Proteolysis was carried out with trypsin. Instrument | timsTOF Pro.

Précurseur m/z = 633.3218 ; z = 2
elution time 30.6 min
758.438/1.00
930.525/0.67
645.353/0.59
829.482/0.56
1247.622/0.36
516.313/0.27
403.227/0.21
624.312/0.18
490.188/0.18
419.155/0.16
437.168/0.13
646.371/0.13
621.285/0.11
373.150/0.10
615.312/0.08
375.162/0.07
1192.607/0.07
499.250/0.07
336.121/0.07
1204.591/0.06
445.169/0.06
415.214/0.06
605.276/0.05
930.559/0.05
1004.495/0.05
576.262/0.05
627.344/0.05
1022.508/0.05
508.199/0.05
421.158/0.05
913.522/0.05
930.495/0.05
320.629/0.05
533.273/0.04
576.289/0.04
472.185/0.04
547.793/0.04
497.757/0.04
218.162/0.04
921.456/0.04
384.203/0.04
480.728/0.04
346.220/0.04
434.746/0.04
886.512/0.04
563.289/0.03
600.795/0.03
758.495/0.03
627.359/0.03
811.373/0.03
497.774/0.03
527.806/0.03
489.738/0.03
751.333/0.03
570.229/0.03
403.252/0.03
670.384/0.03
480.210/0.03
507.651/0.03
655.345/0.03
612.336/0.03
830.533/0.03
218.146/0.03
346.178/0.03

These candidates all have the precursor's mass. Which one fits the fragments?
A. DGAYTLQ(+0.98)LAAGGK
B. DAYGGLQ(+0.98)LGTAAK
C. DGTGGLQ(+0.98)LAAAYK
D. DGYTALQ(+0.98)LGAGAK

Option D: DGYTALQ(+0.98)LGAGAK. Matching b and y ions: 6 for A, 1 for B, 0 for C and 11 for D.

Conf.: firm
What each peak is: y2 +AK = 218.146 | y5 +GAG = 403.227 | y6 +L = 516.313 | y7 +Q(+0.98) = 645.353 | y8 +L = 758.438 | y9 +A = 829.482 | y10 +T = 930.525 | b3 +DGY = 336.121 | b4 +T = 437.168 | b5 +A = 508.199 | b6 +L = 621.285 | b4-H2O = 419.155 | b5-H2O = 490.188 | a5 = 480.210 | parent-H2O++ = 624.312 | internal-TALQ(+0.98) = 415.214